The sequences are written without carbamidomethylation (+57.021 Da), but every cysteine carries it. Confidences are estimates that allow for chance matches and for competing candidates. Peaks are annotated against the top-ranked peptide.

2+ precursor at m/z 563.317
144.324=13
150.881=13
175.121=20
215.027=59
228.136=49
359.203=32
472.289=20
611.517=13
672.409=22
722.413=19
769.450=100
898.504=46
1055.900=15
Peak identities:
175.121  y1
359.203  y3
472.289  y4
672.409  y6
769.450  y7
898.504  y8
228.136  b2
Proposed peptide: VQEPTVLPSR
Chance of being right: 99%
Modifications: none
Formula: C49H84N14O16
Matched intensity: 69%
Bonds covered: 6 of 9
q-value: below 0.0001
Protein: DNA gyrase subunit A (gyrA, P9WG47)
Position in protein: 160-169
Precursor neutral mass: 1124.619 Da

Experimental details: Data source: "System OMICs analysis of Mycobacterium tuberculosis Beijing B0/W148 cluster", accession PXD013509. This one is from Mycobacterium tuberculosis. Experimental condition: material: cells; medium: Middlebrook 7H9 with OADC; extract: whole-cell lysate, in-gel trypsin digest. The proteins had been digested by trypsin. For these measurements the instrument was Q Exactive.